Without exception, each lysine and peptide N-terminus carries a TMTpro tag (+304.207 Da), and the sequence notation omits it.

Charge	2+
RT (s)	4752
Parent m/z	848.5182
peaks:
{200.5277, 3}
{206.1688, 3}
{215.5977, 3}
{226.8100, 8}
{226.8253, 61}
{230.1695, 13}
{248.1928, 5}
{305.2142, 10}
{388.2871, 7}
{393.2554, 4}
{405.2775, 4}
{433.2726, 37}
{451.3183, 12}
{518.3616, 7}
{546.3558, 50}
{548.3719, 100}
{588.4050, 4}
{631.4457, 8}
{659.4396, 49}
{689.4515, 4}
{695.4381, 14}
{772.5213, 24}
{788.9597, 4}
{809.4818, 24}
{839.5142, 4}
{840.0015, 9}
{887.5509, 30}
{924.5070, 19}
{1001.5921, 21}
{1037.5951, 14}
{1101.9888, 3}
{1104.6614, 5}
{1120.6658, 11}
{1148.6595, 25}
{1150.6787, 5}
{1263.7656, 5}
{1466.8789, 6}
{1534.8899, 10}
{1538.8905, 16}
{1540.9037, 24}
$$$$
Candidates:
  QLIIDNFPK - 0.99
Modifications: only the fixed ones | Chemical formula: C67[13C]14H132N14[15N]4O20 | Cleavages seen: 8 of 8 | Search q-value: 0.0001 | Order not fixed by the main ion series: none
Annotation:
y2	548.37
b2	546.36
b3	659.44
b1	433.27
b5	887.55
b7	1148.66
b4	772.52
y4	809.48
b6	1001.59
y5	924.51
y6	1037.60
y3	695.44
y1	451.32
a7	1120.67
tag ion	305.21
precursor-NH3++	840.00
a3	631.45
a2	518.36
y8	1263.77
y7	1150.68
a1	405.28
precursor-H2O++	839.51

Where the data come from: enzyme=trypsin. What were the spectra measured on? Orbitrap Fusion Lumos.